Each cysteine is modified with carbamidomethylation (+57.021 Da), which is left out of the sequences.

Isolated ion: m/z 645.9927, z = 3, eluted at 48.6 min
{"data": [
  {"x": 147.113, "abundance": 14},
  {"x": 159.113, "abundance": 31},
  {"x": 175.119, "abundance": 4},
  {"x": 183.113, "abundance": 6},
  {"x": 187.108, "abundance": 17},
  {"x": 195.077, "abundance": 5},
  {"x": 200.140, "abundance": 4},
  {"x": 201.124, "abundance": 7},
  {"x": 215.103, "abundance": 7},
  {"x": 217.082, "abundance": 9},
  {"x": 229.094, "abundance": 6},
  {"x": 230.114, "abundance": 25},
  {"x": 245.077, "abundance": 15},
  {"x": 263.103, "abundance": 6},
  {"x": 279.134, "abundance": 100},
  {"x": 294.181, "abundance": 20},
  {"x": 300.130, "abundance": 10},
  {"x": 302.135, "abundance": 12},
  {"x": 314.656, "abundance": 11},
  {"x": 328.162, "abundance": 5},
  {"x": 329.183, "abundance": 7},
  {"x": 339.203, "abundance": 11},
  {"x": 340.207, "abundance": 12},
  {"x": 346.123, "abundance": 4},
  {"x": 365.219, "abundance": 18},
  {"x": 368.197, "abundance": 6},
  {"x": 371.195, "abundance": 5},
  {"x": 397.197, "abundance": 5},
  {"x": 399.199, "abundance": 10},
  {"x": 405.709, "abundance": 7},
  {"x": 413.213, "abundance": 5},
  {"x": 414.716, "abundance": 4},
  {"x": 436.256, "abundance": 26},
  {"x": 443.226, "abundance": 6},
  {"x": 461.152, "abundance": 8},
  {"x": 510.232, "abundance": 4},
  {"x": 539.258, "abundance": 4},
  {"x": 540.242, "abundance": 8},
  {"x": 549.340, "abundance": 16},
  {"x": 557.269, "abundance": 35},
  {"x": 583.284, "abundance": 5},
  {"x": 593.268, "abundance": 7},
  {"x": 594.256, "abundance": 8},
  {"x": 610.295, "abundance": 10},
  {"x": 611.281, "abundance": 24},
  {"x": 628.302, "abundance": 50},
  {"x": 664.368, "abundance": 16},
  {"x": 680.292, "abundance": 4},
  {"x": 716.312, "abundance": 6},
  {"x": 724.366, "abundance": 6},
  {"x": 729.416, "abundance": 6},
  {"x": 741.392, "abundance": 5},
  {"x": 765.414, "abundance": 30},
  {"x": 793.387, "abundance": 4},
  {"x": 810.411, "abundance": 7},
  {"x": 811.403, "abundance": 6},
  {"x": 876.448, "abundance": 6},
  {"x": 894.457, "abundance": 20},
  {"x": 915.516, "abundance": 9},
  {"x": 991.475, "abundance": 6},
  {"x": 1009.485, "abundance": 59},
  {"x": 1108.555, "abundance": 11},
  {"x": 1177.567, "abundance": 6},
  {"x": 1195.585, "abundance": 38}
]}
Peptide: TQVNNAISVDETDIAAFK (confidence 99%)
Precursor mass error: -1.2 ppm; Matched intensity: 74%; Cleavages seen: 16 of 17; Neutral mass: 1934.956 Da; Residues whose order the peaks leave open: T1-Q2
Assignments: 147.113 is y1+; 159.113 is internal SV-CO; 183.113 is y3++; 187.108 is internal SV; 201.124 is internal IS; 215.103 is internal VD; 217.082 is internal TD; 229.094 is internal NN; 230.114 is b2+; 245.077 is internal DE; 294.181 is y2+; 300.130 is internal NNA; 302.135 is internal SVD; 328.162 is internal VNN; 329.183 is b3+; 346.123 is internal DET; 365.219 is y3+; 371.195 is internal DIAA; 399.199 is internal VNNA; 413.213 is internal NNAI; 436.256 is y4+; 443.226 is b4+; 461.152 is internal DETD; 539.258 is b5-H2O+; 540.242 is b5-NH3+; 549.340 is y5+; 557.269 is b5+; 610.295 is b6-H2O+; 611.281 is b6-NH3+; 628.302 is b6+; 664.368 is y6+; 724.366 is b7-NH3+; 741.392 is b7+; 765.414 is y7+; 810.411 is b8-H2O+; 811.403 is b8-NH3+; 876.448 is y8-H2O+; 894.457 is y8+; 991.475 is y9-H2O+; 1009.485 is y9+; 1108.555 is y10+; 1177.567 is y11-H2O+; 1195.585 is y11+

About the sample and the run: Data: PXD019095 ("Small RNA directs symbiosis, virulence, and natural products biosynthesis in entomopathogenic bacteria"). The sample was prepared from Photorhabdus laumondii. For digestion, trypsin was used. Tandem mass spectra were obtained on Q Exactive.